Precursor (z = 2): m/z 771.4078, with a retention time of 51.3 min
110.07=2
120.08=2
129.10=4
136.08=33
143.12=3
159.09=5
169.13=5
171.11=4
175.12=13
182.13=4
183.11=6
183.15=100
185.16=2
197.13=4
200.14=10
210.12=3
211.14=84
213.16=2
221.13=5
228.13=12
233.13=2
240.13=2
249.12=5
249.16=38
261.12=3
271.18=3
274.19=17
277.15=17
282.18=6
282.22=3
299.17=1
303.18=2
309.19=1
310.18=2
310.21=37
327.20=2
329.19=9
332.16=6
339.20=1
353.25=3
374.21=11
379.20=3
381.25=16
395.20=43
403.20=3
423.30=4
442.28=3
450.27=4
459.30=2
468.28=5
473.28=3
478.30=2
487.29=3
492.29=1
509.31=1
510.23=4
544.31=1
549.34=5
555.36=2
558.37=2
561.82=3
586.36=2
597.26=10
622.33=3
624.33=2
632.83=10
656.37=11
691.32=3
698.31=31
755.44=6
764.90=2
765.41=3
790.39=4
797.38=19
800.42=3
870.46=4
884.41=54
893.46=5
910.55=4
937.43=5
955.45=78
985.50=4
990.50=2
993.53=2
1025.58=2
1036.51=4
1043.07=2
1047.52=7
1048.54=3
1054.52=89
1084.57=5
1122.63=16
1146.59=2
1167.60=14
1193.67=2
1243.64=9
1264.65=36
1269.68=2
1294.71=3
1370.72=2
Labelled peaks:
internal-PI-CO	183.15
y10	1054.52
internal-PI	211.14
y9	955.45
y8	884.41
y3	395.20
a2	249.16
internal-PIV	310.21
y12	1264.65
imm(Y)	136.08
y6	698.31
y7	797.38
b2	277.15
internal-PIVA	381.25
y11	1167.60
y1	175.12
b3	374.21
y12^2	632.83
y5	597.26
internal-PIVAS	468.28
y9-H2O	937.43
internal-VA	171.11
y10-H2O	1036.51
y4	510.23
internal-YP	261.12
b4	487.29
internal-VA-CO	143.12
internal-YPIV	473.28
internal-YP-CO	233.13
internal-IV-CO	185.16
b5	586.36
a4	459.30
a5	558.37
internal-IV	213.16
Best match: LYPIVASVTSDGYR at M+1
Assignment confidence: 90%
Other candidates: nothing close
Modified residues: none; Observed mass: 1540.801 Da (M+1 peak)
Probable co-eluting peptide: QVVSIWAGTTGKVDDVPVADVR/3 at m/z 771.41, with b2 228.13, y2 274.19, b3 327.20, y6 656.37, y7 755.44, y8 870.46, y9 985.50, y10 1084.57, y12 1269.68, y13 1370.72

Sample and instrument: Derived from Frankia alni ACN14a. Conditions of this sample: strain: ACN14a. The sample was digested using trypsin. Instrument: Q Exactive.